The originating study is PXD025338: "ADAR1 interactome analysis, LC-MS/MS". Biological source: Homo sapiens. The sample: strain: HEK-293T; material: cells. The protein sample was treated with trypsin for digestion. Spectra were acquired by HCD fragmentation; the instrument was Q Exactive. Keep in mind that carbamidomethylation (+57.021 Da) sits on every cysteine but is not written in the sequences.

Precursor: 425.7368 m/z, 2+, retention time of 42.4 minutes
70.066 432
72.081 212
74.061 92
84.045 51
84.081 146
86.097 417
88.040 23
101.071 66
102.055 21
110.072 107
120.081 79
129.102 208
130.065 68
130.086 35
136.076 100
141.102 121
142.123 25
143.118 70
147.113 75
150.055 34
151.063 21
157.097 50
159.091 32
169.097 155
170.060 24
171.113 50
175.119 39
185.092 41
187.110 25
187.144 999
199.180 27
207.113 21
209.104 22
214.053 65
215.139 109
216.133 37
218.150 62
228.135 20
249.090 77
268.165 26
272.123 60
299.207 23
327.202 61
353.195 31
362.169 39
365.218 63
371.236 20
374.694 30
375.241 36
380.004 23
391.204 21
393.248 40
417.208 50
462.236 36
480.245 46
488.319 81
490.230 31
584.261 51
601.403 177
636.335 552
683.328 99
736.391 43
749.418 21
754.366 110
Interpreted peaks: 72.081 = imm V; 74.061 = a1; 84.081 = imm K-NH3; 86.097 = imm L/I; 88.040 = imm D; 120.081 = imm F; 129.102 = y1-H2O; 130.086 = y1-NH3; 143.118 = internal IG-CO; 147.113 = y1; 157.097 = internal GV; 171.113 = internal IG; 187.144 = a2; 215.139 = b2; 218.150 = y2; 272.123 = internal GVD; 362.169 = internal VDF; 365.218 = y3; 462.236 = y4-H2O; 480.245 = y4; 636.335 = y6; 749.418 = y7
Proposed peptide: TIGVDFAK
ID confidence: 99%
Modifications: none; Chemical formula: C39H63N9O12; Calculated mass: 849.4596 Da; Backbone bonds with an ion: 6 of 7; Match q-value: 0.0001; From protein: RNA-binding protein 5 (RBM5, P52756); Position in protein: 307-314; Residues whose order the peaks leave open: G3-V4